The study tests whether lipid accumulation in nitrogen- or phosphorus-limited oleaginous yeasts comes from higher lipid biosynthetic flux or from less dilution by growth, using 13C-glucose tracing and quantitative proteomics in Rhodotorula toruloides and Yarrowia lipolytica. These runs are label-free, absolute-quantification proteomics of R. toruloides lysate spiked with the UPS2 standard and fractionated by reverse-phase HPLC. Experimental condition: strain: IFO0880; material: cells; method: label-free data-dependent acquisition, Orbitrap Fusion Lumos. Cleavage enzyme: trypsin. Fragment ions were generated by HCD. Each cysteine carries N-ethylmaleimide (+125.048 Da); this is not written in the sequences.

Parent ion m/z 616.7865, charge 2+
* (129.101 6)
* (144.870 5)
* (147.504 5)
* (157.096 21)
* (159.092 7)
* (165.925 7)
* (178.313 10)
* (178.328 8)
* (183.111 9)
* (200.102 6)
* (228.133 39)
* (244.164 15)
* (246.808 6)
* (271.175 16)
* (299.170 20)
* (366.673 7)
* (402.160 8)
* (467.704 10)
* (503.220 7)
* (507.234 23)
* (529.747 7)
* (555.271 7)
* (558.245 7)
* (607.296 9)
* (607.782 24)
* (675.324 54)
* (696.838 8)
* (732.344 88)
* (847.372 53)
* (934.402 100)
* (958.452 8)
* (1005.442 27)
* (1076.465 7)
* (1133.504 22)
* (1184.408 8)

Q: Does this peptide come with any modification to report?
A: No, none.

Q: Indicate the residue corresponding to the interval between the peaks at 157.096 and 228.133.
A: A residue mass of 71.037, that of alanine (A), matches the observed gap of 71.037.

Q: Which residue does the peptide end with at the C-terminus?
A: Arginine (R)

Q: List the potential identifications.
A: VGAASDGPAGGMSR - 99%

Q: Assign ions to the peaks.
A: a2 129.101, b2 157.096, int GAA 200.102, b3 228.133, a4 271.175, b4 299.170, y8 2+ 366.673, y10 2+ 467.704, y11 2+ 503.220, y5 507.234, y12-H2O 2+ 529.747, b7 558.245, precursor-H2O 2+ 607.782, y7 675.324, y8 732.344, y9 847.372, y10 934.402, y11 1005.442, y12 1076.465, y13 1133.504

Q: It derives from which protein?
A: Protein kinase domain-containing protein (AAT19DRAFT_12710, A0A2T0AH23, Rhodotorula toruloides), residues 151 to 164; the same sequence is also encoded elsewhere (other genes: 1).

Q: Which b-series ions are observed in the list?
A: b2, b3, b4 and b7.

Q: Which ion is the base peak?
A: For m/z 934.402, the assignment is y10: the last 10 residues (SDGPAGGMSR), charge 1+.

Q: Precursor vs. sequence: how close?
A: Since the calculated m/z is 616.7880, the error works out to -2.5 ppm.